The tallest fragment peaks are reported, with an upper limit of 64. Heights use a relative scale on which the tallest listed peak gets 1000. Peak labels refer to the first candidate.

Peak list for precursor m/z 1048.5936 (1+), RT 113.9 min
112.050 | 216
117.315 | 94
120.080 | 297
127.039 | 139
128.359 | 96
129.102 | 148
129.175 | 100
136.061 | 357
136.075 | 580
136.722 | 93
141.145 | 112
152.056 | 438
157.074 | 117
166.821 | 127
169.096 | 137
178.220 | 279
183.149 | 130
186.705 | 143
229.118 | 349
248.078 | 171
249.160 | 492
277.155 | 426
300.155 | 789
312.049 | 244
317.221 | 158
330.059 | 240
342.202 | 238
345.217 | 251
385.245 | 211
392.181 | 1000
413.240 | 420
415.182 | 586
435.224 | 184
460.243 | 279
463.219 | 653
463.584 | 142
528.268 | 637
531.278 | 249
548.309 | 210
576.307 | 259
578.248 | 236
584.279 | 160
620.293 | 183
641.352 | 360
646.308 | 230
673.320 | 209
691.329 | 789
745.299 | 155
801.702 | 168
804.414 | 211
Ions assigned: 277.155 b2, 392.181 b3, 463.219 b4, 576.307 b5, 691.329 b6, 804.414 b7, 673.320 b6-H2O, 249.160 a2, 435.224 a4, 548.309 a5, 300.155 int(LDA), 342.202 int(LDL), 413.240 int(LDAL), 415.182 int(DALD), 136.075 imm(Y)
Candidate: YLDALDLLI, confident, 99%
Modified residues: none; Share of listed intensity explained: 49%; From protein: Cytochrome P450 26B1 (CYP26B1, Q9NR63); Organism: Homo sapiens; Order not fixed by the main ion series: Y1-L2

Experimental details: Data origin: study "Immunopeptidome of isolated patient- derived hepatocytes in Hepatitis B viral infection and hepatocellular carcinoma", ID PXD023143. The sample was taken from Homo sapiens. The sample: extract: HLA-I bound peptides (immunoprecipitation). The analysis was done without digesting the sample with a protease. The spectra come from Orbitrap Fusion Lumos, and fragmentation was by HCD.